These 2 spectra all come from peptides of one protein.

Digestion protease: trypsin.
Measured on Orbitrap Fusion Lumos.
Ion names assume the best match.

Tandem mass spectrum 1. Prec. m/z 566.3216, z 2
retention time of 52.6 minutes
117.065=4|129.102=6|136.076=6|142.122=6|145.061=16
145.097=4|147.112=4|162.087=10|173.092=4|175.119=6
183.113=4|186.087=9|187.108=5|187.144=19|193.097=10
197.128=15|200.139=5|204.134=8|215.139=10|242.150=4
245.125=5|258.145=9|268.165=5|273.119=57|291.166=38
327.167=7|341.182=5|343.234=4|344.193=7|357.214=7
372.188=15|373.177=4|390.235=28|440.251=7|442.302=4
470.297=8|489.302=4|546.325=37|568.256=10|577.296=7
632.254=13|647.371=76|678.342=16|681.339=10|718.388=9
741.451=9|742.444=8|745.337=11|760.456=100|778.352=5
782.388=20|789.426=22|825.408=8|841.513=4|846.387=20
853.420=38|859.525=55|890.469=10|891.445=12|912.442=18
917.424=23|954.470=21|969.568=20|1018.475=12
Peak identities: 760.456 y8 | 647.371 y7 | 273.119 b3 | 859.525 y9 | 291.166 y3 | 546.325 y6 | 390.235 y4 | 969.568 y10-H2O | 145.061 b2 | 372.188 b4 | 186.087 int GQ | 258.145 int TGV | 742.444 y8-H2O | 204.134 y2 | 344.193 a4 | 357.214 int TGVV | 129.102 y1-H2O | 245.125 a3 | 187.108 y2-NH3 | 147.112 y1 | 489.302 y5 | 117.065 a2 | 841.513 y9-H2O
First choice: SGQVLTGVVSGK
Confidence: 0.99
Likely interfering peptide: ITATLM[Oxidation]M[Oxidation]YR (2+), giving 175.119 y1 | 215.139 b2 | 632.254 y4 | 745.337 y5 | 846.387 y6 | 917.424 y7 | 1018.475 y8

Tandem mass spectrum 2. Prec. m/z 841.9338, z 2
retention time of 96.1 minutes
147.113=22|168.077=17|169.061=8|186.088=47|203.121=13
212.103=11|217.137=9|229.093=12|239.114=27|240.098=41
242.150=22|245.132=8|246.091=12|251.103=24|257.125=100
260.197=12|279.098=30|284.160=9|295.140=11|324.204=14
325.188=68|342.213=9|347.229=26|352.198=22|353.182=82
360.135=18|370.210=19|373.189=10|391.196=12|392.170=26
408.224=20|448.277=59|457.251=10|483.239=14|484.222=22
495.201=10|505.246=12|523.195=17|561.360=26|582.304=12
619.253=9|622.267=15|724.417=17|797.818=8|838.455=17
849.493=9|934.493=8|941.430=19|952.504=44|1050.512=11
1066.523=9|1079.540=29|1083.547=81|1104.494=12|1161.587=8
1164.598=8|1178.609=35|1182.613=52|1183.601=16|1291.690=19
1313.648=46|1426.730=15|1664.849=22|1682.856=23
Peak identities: 257.125 b3 | 353.182 b4-NH3 | 1083.547 y9 | 448.277 y4 | 1182.613 y10 | 186.088 b2 | 1313.648 y11 | 952.504 y8 | 240.098 b3-NH3 | 239.114 b3-H2O | 561.360 y5 | 347.229 y3 | 1682.856 p | 352.198 b4-H2O | 242.150 int GAL | 147.113 y1 | 484.222 b5-NH3 | 941.430 b9-H2O | 370.210 b4 | 360.135 int MNN | 838.455 y7 | 168.077 b2-H2O | 724.417 y6 | 523.195 int MNNY | 1426.730 y12 | 483.239 b5-H2O | 391.196 int NYL | 229.093 int NN | 582.304 b6-H2O | 260.197 y2 | 246.091 int MN | 1104.494 b10-H2O | 373.189 int GALM | 1066.523 y9-NH3 | 217.137 int LM-CO | 342.213 a4 | 934.493 y8-H2O | 1164.598 y10-H2O | 169.061 b2-NH3 | 245.132 int LM
First choice: QGALMVMNNYLTSIK
Confidence: 0.99

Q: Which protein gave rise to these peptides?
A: Amine oxidase domain-containing protein (g.28406, A0A1B6GBZ3, Cuerna arida).

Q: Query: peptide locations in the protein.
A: QGALMVMNNYLTSIK (233-247), SGQVLTGVVSGK (415-426).

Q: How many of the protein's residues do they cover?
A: Of 552 residues, they cover 27 (5%).